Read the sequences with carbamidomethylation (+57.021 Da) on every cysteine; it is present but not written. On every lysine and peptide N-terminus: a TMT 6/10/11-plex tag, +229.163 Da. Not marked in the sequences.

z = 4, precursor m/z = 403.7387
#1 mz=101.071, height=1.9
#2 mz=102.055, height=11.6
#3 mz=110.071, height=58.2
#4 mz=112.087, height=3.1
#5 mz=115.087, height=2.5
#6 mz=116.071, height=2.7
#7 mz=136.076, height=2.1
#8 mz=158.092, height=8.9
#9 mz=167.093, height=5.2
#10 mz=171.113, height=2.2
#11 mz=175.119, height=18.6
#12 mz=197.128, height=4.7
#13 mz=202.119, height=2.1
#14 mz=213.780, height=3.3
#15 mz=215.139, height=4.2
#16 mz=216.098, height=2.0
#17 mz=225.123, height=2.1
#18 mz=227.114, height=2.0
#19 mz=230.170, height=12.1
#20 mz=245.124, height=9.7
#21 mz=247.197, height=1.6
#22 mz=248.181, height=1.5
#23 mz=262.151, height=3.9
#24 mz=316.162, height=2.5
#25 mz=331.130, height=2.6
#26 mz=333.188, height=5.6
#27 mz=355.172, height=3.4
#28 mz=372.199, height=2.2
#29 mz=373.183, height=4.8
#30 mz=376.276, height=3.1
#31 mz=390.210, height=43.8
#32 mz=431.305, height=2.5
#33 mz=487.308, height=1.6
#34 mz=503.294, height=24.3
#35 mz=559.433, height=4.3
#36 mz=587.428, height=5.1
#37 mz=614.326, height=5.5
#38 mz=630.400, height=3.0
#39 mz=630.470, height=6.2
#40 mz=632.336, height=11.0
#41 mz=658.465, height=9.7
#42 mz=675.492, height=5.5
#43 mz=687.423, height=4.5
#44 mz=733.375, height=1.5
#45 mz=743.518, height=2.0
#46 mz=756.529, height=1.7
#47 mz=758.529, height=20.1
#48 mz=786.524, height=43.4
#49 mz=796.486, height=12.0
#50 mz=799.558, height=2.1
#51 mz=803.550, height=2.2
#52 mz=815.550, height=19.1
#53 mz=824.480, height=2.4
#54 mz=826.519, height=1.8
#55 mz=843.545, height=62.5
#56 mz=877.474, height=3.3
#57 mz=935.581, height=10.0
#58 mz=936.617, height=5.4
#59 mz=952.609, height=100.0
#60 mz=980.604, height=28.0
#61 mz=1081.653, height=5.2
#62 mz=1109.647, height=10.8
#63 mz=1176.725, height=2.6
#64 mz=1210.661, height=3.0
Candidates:
* KAQGHELGASR	99%
Chemical formula: C63[13C]8H120N20[15N]2O20
Precursor mass error: -0.1 ppm
Matched intensity: 84%
Bond coverage: 10 of 10
Protein's organism: Homo sapiens
Observed mass: 1610.926 Da
Order not fixed by the main ion series: none
Fragment matches:
| m/z | ion |
|---|---|
| 175.12 | y(1) |
| 262.15 | y(2) |
| 333.19 | y(3) |
| 390.21 | y(4) |
| 503.29 | y(5) |
| 632.34 | y(6) |
| 587.43 | b(1) |
| 658.47 | b(2) |
| 786.52 | b(3) |
| 843.55 | b(4) |
| 980.60 | b(5) |
| 1109.65 | b(6) |
| 158.09 | y(1)-NH3 |
| 245.12 | y(2)-NH3 |
| 316.16 | y(3)-NH3 |
| 372.20 | y(4)-H2O |
| 373.18 | y(4)-NH3 |
| 614.33 | y(6)-H2O |
| 826.52 | b(4)-NH3 |
| 559.43 | a(1) |
| 630.47 | a(2) |
| 758.53 | a(3) |
| 815.55 | a(4) |
| 952.61 | a(5) |
| 1081.65 | a(6) |
| 171.11 | internal LG |
| 216.10 | internal GAS |
| 101.07 | Imm-Q |
| 102.06 | Imm-E |
| 110.07 | Imm-H |
| 112.09 | Imm-R-NH3 |
| 230.17 | intact tag |

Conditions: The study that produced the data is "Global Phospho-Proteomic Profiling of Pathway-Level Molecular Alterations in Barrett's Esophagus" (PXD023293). Organism of origin: Homo sapiens. Sample conditions: material: esophageal biopsy; multiplexed: Barrett's esophagus, paired adjacent normal and non-Barrett's control biopsies. Proteolysis was carried out with trypsin. Spectra from Q Exactive HF-X. Fragment peaks have been charge-reduced to 1+ wherever their charge could be determined.